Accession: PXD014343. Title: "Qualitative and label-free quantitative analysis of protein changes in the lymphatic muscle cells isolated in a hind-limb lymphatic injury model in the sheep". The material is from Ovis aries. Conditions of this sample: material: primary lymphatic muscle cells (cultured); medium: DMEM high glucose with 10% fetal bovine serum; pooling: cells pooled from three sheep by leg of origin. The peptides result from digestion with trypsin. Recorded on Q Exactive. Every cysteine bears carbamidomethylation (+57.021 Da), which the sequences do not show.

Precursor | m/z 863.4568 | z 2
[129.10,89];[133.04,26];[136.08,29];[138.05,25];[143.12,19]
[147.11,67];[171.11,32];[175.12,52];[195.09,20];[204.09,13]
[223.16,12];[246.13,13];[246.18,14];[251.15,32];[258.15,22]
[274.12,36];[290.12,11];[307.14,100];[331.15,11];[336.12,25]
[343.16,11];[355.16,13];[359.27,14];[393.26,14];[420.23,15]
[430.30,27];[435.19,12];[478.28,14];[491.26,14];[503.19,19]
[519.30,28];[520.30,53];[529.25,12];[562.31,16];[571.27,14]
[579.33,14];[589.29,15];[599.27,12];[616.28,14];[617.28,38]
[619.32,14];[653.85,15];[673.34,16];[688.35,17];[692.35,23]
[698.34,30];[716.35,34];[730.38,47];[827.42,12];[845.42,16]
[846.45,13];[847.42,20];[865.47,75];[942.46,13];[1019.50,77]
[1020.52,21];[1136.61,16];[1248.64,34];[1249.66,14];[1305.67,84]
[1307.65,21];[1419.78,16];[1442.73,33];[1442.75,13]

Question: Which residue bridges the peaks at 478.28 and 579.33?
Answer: Delta = 101.05; match: threonine (T) (residue mass 101.05).

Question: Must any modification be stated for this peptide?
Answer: Negative.

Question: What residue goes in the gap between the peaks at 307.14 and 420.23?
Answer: A difference of 113.09 is observed; it matches leucine or isoleucine (L/I), residue mass 113.08.

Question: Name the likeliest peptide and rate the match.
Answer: AVLHGTKPTQMAALCK (very strong, 99%)

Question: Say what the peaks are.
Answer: 129.10: y1-18; 133.04: C(cam) immonium; 143.12: a2; 147.11: y1; 171.11: b2; 274.12: MAA internal; 290.12: y2-17; 307.14: y2; 331.15: QMA internal; 420.23: y3; 478.28: b5; 491.26: y4; 562.31: y5; 579.33: b6; 653.85: b13^2; 1019.50: y9; 1248.64: y11; 1305.67: y12; 1419.78: b14; 1442.73: y13

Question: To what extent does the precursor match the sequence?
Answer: The calculated m/z equals 863.4606; accordingly, the error equals -4.4 ppm.

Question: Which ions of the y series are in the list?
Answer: y1, y2, y3, y4, y5, y9, y11, y12 and y13.

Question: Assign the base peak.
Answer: The peak at m/z 307.14 is assigned to y2, which represents the last 2 residues (CK), charge 1+.

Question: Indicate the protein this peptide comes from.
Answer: Fatty acid synthase (FASN, A0AC11CTH7), residues 1876 to 1891; number of other genes with the same peptide: 1.